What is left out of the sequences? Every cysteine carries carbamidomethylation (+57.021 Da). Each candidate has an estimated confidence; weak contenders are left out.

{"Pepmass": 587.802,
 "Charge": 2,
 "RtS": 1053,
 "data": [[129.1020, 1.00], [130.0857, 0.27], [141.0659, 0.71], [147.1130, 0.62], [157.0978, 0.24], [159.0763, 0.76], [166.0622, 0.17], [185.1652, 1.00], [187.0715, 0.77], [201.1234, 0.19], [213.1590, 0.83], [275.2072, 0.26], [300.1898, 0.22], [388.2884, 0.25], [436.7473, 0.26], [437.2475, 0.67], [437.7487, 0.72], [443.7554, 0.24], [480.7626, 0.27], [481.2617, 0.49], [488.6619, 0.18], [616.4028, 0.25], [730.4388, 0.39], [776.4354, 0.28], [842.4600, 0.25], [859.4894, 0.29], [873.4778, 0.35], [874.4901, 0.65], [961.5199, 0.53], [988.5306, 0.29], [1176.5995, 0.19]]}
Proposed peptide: GEEENLDIKK
How sure: 0.99
Modified residues: none; Theoretical neutral mass: 1173.5877 Da; Share of listed intensity explained: 41%; Bond coverage: 7 of 9; Measured neutral mass: 1173.589 Da; Residues the ladder does not order: G1-E2, L6-D7
Fragment ions: y1-H2O = 129.10, y1-NH3 = 130.09, y1 = 147.11, a2 = 159.08, b2 = 187.07, y2 = 275.21, y5-NH3++ = 300.19, y3 = 388.29, y5 = 616.40, y6 = 730.44, y7-NH3 = 842.46, y7 = 859.49, y8 = 988.53

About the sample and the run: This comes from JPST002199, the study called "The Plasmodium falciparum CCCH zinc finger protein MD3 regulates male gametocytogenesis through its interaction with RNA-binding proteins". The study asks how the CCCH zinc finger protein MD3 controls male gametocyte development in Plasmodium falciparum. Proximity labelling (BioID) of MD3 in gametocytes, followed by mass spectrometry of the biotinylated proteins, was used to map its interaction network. Sample conditions: organism: Plasmodium falciparum. Digestion enzyme: trypsin. Fragmented using HCD.